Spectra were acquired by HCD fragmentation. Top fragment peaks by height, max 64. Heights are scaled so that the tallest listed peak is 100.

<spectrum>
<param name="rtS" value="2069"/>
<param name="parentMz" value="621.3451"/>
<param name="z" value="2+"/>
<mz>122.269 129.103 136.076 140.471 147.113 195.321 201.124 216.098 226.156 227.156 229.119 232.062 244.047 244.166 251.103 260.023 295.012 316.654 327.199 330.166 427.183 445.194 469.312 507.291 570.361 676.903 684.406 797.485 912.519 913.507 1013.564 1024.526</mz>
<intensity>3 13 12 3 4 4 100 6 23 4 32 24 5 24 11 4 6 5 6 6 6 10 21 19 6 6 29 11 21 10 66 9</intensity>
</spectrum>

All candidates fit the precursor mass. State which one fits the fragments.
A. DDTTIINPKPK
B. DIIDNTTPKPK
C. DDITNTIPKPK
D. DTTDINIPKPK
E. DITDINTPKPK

Answer E: DITDINTPKPK.

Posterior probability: 99%
Peak annotations: 129.10 y1-H2O, 147.11 y1, 201.12 a2, 216.10 NT internal, 226.16 y2-H2O, 227.16 y2-H2O isotope, 229.12 b2, 244.17 y2, 330.17 b3, 427.18 b4-H2O, 445.19 b4, 469.31 y4, 507.29 y9++, 570.36 y5, 684.41 y6, 797.49 y7, 912.52 y8, 1013.56 y9